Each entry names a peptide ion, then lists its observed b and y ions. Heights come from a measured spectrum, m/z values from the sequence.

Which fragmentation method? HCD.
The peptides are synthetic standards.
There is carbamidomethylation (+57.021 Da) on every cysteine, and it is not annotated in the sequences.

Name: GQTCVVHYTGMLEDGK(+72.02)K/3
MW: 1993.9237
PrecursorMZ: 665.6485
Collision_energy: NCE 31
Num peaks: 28
147.113 65 y1
186.087 100 b2
287.135 13 b3
347.229 10 y2
381.206 6 y6^2+
404.250 58 y3
446.726 1 y7^2+
447.166 1 b4
475.237 1 y8^2+
519.277 57 y4
546.234 1 b5
617.771 1 b11^2+
645.302 3 b6
648.320 61 y5
675.822 23 y11^2+
725.356 15 y12^2+
738.834 1 b13^2+
761.404 49 y6
774.890 6 y13^2+
782.361 15 b7
892.444 10 y7
949.466 28 y8
969.458 1 y16^2+
1050.514 44 y9
1103.494 1 b10
1213.577 28 y10
1350.636 18 y11
1449.704 4 y12

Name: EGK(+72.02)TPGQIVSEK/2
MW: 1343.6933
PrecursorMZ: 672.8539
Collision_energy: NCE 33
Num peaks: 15
147.113 32 y1
187.071 2 b2
352.203 2 y6^2+
363.187 18 y3
387.187 34 b3
429.240 15 y8^2+
442.230 4 b8^2+
462.256 15 y4
479.764 4 y9^2+
488.235 6 b4
575.340 9 y5
703.398 2 y6
760.420 11 y7
857.473 100 y8
958.520 32 y9

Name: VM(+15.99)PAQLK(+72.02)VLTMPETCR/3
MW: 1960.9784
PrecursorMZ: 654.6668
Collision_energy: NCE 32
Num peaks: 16
175.119 82 y1
247.111 79 b2
344.164 17 b3
415.201 19 b4
428.733 59 b7^2+
478.268 17 b8^2+
534.810 5 b9^2+
543.260 26 b5
553.770 9 y9^2+
585.334 2 b10^2+
656.344 100 b6
809.918 21 y13^2+
814.425 3 b14^2+
856.460 55 b7
955.528 19 b8
1068.612 6 b9

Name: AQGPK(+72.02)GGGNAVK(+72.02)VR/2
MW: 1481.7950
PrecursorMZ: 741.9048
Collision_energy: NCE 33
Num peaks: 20
175.119 12 y1
200.103 12 b2
257.124 6 b3
274.187 5 y2
354.177 1 b4
474.303 16 y3
554.293 1 b5
565.320 3 y10^2+
573.372 7 y4
613.846 39 y11^2+
642.357 21 y12^2+
644.409 6 y5
706.386 1 y13^2+
758.452 4 y6
815.473 11 y7
872.495 25 y8
929.516 100 y9
1129.632 20 y10
1226.685 14 y11
1283.707 34 y12